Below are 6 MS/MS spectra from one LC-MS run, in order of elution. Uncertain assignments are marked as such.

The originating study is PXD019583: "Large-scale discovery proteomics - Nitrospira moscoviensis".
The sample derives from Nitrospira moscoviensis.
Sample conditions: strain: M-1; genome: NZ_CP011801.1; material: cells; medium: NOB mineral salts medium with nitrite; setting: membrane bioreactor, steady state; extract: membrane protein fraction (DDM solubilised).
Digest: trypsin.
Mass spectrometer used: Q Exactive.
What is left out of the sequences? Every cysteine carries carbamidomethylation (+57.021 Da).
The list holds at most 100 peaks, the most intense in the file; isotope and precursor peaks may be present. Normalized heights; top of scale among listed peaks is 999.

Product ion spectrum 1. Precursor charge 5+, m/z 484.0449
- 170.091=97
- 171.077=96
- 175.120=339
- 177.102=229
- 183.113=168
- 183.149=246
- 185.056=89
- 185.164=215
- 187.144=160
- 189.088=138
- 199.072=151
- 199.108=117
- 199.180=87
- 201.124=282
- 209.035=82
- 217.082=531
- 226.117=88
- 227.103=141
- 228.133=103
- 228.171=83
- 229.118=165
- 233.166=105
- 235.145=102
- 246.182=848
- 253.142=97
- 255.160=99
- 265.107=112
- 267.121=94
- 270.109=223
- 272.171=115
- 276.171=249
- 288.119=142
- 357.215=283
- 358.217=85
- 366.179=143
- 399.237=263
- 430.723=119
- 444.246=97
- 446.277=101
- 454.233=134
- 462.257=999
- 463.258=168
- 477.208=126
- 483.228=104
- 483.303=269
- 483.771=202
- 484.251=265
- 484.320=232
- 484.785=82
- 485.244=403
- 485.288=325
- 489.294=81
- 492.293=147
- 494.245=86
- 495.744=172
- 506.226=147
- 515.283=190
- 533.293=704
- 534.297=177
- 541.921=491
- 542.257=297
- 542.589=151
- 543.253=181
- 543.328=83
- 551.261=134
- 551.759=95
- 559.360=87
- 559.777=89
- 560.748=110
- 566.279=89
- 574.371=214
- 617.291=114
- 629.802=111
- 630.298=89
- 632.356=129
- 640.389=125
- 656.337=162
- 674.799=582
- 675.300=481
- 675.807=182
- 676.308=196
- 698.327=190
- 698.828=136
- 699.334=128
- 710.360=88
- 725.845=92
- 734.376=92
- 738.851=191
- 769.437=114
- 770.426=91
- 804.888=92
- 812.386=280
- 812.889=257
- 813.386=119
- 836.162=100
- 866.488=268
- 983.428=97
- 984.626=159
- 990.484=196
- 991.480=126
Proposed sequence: FKDDQPQRDQHLDLFASEVK, probability 99%
Modifications: none
Error: +2.6 ppm
Backbone bonds with an ion: 9 of 19
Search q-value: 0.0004
Protein's organism: Nitrospira moscoviensis
Fragment matches: 246.18 y2, 462.26 y4, 533.29 y5, 276.17 b2, 506.23 b4, 366.18 b6²⁺, 629.80 b10²⁺, 698.33 b11²⁺, 812.39 b13²⁺, 541.92 b13³⁺, 228.17 y2-H2O, 357.22 y3-H2O, 444.25 y4-H2O, 515.28 y5-H2O, 270.11 internal ASE-H2O, 288.12 internal ASE, 358.22 y3-H2O+i, 463.26 y4+i, 534.30 y5+i, 542.26 b13³⁺+i, 542.59 b13³⁺+2i, 630.30 b10²⁺+i, 698.83 b11²⁺+i, 699.33 b11²⁺+2i, 812.89 b13²⁺+i, 813.39 b13²⁺+2i

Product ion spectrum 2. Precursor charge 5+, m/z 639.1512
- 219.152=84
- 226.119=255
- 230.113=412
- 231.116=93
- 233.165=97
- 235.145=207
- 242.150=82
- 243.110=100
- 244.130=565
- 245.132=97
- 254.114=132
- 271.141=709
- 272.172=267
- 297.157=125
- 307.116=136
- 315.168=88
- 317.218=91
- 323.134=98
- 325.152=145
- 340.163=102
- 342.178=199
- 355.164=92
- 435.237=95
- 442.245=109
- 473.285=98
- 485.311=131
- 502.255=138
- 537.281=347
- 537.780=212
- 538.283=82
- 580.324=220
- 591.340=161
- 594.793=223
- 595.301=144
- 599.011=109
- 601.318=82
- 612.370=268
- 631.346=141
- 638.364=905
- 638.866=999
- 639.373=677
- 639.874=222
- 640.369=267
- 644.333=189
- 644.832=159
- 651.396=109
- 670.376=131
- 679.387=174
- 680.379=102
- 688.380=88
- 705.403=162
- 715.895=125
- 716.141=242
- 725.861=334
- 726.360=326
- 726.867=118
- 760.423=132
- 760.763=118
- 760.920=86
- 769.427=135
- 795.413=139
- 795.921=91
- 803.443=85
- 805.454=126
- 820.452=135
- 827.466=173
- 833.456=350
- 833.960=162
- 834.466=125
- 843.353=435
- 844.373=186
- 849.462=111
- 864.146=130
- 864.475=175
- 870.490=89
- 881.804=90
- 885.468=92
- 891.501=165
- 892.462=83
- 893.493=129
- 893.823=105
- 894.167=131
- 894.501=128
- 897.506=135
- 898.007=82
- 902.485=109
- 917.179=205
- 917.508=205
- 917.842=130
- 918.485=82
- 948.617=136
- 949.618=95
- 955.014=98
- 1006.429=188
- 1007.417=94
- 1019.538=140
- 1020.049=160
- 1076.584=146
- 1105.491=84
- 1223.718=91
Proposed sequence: TAAAQAAQSLKIEDKGAQADQFPRPLPAVAK, probability 99%
Modifications: none
Error: +3.1 ppm
Backbone bonds with an ion: 14 of 30
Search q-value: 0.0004
Protein's organism: Nitrospira moscoviensis
Fragment matches: 317.22 y3, 485.31 y5, 1223.72 y11, 612.37 y11²⁺, 705.40 y13²⁺, 769.43 y14²⁺, 833.46 y16²⁺, 897.51 y17²⁺, 955.01 y18²⁺, 1019.54 y19²⁺, 760.42 y21³⁺, 893.49 y25³⁺, 917.18 y26³⁺, 244.13 b3, 315.17 b4, 226.12 b3-H2O, 297.16 b4-H2O, 918.49 b19-H2O²⁺, 242.15 internal AVA, 271.14 internal AAQ, 342.18 internal AAAQ, 245.13 b3+i, 760.76 y21³⁺+i, 833.96 y16²⁺+i, 834.47 y16²⁺+2i, 893.82 y25³⁺+i, 898.01 y17²⁺+i, 917.51 y26³⁺+i, 917.84 y26³⁺+2i
Probable co-eluting peptide: DRGINDGDYVYVDGNPVDRPYR (4+, m/z 639.56): 435.24 y3, 591.34 y4, 902.49 y7, 1006.43 b9, 1105.49 b10

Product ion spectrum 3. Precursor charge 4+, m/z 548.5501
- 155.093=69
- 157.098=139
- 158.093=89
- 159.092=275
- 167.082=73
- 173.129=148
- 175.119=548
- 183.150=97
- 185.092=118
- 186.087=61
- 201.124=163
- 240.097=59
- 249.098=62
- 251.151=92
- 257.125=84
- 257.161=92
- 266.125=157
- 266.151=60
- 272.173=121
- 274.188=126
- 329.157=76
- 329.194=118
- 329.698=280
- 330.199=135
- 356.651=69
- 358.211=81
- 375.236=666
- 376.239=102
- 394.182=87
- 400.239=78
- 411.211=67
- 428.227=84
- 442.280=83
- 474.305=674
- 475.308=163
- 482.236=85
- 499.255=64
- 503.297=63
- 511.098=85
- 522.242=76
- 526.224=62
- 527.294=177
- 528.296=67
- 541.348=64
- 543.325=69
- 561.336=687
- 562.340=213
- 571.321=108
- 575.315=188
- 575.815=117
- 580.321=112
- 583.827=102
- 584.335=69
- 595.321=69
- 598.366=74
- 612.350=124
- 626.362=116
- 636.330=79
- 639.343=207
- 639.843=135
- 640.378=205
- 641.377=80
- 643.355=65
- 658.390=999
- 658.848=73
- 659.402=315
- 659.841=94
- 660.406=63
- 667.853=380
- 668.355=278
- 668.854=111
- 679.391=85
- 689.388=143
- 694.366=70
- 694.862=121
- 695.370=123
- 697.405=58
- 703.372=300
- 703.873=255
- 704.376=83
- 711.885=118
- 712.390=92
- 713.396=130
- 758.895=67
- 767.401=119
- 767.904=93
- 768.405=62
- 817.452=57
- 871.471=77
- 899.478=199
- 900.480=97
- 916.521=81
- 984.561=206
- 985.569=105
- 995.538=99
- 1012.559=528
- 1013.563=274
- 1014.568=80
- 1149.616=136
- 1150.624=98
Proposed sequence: QDRVLTWLHQGAQPSVTVR, probability 99%
Modifications: none
Error: +2.5 ppm
Backbone bonds with an ion: 14 of 18
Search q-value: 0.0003
Protein's organism: Nitrospira moscoviensis
Fragment matches: 175.12 y1, 274.19 y2, 375.24 y3, 474.31 y4, 561.34 y5, 658.39 y6, 329.70 y6²⁺, 612.35 b5, 713.40 b6, 899.48 b7, 1012.56 b8, 1149.62 b9, 575.32 b9²⁺, 639.34 b10²⁺, 667.85 b11²⁺, 703.37 b12²⁺, 767.40 b13²⁺, 158.09 y1-NH3, 257.16 y2-NH3, 358.21 y3-NH3, 543.33 y5-H2O, 640.38 y6-H2O, 482.24 b4-NH3, 595.32 b5-NH3, 995.54 b8-NH3, 658.85 b11-H2O²⁺, 694.37 b12-H2O²⁺, 694.86 b12-NH3²⁺, 758.90 b13-NH3²⁺, 984.56 a8, 157.10 internal PS-CO, 167.08 internal PS-H2O, 173.13 internal VT-CO, 185.09 internal PS, 186.09 internal QG, 201.12 internal VT, 251.15 internal LH, 257.13 internal QGA, 266.13 internal HQ, 394.18 internal HQGA, 159.09 immonium W, 330.20 y6²⁺+i, 376.24 y3+i, 475.31 y4+i, 562.34 y5+i, 575.82 b9²⁺+i, 639.84 b10²⁺+i, 641.38 y6-H2O+i, 668.36 b11²⁺+i, 668.85 b11²⁺+2i, 695.37 b12-NH3²⁺+i, 703.87 b12²⁺+i, 704.38 b12²⁺+2i, 767.90 b13²⁺+i, 768.41 b13²⁺+2i, 900.48 b7+i, 985.57 a8+i, 1013.56 b8+i, 1014.57 b8+2i, 1150.62 b9+i

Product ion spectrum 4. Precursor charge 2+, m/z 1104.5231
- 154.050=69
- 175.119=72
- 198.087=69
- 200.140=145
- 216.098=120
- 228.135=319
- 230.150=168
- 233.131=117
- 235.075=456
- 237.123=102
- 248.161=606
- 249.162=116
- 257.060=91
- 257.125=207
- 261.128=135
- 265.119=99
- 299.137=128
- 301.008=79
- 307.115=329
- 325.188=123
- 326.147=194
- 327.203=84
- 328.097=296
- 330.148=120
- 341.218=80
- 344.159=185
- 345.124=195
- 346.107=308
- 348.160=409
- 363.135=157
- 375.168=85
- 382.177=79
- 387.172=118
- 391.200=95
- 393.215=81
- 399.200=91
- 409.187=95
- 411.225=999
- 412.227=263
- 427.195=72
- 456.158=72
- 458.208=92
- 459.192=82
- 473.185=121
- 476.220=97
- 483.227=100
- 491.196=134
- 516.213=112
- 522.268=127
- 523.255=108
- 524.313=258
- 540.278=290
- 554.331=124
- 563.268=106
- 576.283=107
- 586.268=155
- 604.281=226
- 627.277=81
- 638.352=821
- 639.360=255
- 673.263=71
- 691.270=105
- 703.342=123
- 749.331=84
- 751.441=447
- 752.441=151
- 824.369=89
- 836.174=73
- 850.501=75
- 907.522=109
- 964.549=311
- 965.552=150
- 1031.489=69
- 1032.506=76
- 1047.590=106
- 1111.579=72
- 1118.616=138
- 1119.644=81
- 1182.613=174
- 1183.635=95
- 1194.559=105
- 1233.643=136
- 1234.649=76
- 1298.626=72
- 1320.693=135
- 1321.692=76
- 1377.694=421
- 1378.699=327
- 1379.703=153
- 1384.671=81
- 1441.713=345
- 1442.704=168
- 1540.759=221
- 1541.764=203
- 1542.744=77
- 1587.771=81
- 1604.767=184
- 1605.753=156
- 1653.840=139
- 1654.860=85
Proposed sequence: GAQSM(+15.99)LYGSDAM(+15.99)GGVINIYTK, probability 99%
Modifications: oxidation on M5 and oxidation on M12
Error: +3.5 ppm
Backbone bonds with an ion: 16 of 20
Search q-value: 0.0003
Protein's organism: Nitrospira moscoviensis
Fragment matches: 248.16 y2, 411.23 y3, 524.31 y4, 638.35 y5, 751.44 y6, 850.50 y7, 907.52 y8, 964.55 y9, 1111.58 y10, 1182.61 y11, 1384.67 y13, 1441.71 y14, 1604.77 y15, 257.13 b3, 344.16 b4, 491.20 b5, 604.28 b6, 824.37 b8, 230.15 y2-H2O, 393.22 y3-H2O, 1047.59 y10-CH4SO, 1118.62 y11-CH4SO, 1233.64 y12-CH4SO, 1540.76 y15-CH4SO, 1587.77 y15-NH3, 1031.49 y19-H2O²⁺, 326.15 b4-H2O, 427.20 b5-CH4SO, 473.19 b5-H2O, 540.28 b6-CH4SO, 586.27 b6-H2O, 703.34 b7-CH4SO, 749.33 b7-H2O, 576.28 a6, 198.09 internal QS-H2O, 200.14 internal IN-CO, 216.10 internal QS, 228.14 internal IN, 233.13 internal M(+15.99)L-CO, 235.08 internal SM(+15.99), 237.12 internal YT-CO, 261.13 internal M(+15.99)L, 265.12 internal YT, 327.20 internal VIN, 330.15 internal SM(+15.99)L-H2O, 341.22 internal INI, 345.12 internal QSM(+15.99)-H2O, 348.16 internal SM(+15.99)L, 363.14 internal QSM(+15.99), 391.20 internal NIY, 476.22 internal QSM(+15.99)L, 249.16 y2+i, 412.23 y3+i, 639.36 y5+i, 752.44 y6+i, 965.55 y9+i, 1234.65 y12-CH4SO+i, 1442.70 y14+i, 1541.76 y15-CH4SO+i

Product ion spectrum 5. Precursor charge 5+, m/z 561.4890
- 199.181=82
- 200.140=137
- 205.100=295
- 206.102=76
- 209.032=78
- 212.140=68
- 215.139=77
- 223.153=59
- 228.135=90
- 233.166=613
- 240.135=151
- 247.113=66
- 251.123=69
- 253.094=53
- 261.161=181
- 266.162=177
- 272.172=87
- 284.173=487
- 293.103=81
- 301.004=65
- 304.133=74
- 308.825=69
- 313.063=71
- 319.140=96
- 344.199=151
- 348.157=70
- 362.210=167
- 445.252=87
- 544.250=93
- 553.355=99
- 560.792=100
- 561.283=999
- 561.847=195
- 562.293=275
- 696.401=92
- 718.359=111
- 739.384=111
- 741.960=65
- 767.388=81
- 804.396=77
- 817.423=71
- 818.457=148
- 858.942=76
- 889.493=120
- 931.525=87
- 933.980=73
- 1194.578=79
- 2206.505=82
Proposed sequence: FITMFGNIVM(+15.99)GVPRDHFEAILDHK, probability 70% / FITM(+15.99)FGNIVMGVPRDHFEAILDHK, probability 15%
Protein's organism: Nitrospira moscoviensis
Fragment matches, assuming the first: 284.17 y2, 696.40 y6, 739.38 y12²⁺, 817.42 y14²⁺, 261.16 b2, 362.21 b3, 266.16 y2-H2O, 344.20 b3-H2O, 233.17 a2, 304.13 internal VM(+15.99)G, 319.14 internal FGN, 348.16 internal FEA

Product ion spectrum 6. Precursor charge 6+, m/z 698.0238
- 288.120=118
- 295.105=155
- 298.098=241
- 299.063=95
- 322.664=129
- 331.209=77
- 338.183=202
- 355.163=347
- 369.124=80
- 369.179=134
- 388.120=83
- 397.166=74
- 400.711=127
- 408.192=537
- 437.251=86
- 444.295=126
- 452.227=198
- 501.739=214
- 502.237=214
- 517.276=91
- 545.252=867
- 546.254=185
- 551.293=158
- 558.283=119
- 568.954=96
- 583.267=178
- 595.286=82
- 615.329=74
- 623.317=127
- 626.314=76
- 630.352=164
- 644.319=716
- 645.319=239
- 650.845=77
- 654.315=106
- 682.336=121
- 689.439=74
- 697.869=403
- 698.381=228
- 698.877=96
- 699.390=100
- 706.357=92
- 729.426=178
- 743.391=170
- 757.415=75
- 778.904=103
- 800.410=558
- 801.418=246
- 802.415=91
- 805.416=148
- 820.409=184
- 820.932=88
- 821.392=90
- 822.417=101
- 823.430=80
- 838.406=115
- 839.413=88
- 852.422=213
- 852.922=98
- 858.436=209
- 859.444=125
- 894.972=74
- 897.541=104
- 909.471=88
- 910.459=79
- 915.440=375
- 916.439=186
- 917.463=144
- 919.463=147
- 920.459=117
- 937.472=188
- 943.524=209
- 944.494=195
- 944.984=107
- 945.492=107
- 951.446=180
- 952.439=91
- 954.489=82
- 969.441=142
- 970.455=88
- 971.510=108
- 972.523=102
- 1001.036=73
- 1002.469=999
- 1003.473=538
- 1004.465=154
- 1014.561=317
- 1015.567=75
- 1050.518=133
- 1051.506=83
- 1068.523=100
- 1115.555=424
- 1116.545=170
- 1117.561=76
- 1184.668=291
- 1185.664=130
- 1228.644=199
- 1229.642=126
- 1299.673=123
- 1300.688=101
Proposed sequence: MNTVHVGETVPEQFKLDLKAEQEM(+15.99)LALLSDGVVHCTK, probability 90%
Modifications: oxidation on M24
Error: +4.6 ppm
Backbone bonds with an ion: 14 of 36
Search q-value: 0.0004
Protein's organism: Nitrospira moscoviensis
Fragment matches: 408.19 y3, 545.25 y4, 644.32 y5, 322.66 y5²⁺, 743.39 y6, 800.41 y7, 400.71 y7²⁺, 915.44 y8, 1002.47 y9, 501.74 y9²⁺, 1115.56 y10, 558.28 y10²⁺, 1228.64 y11, 1299.67 y12, 583.27 b5, 682.34 b6, 969.44 b9, 1068.52 b10, 626.31 y5-H2O, 951.45 b9-H2O, 1050.52 b10-H2O, 288.12 internal GET, 298.10 internal HC, 338.18 internal TVH, 355.16 internal PEQ, 397.17 internal VHC, 437.25 internal TVHV, 452.23 internal NTVH, 502.24 y9²⁺+i, 546.25 y4+i, 645.32 y5+i, 801.42 y7+i, 802.42 y7+2i, 916.44 y8+i, 1003.47 y9+i, 1229.64 y11+i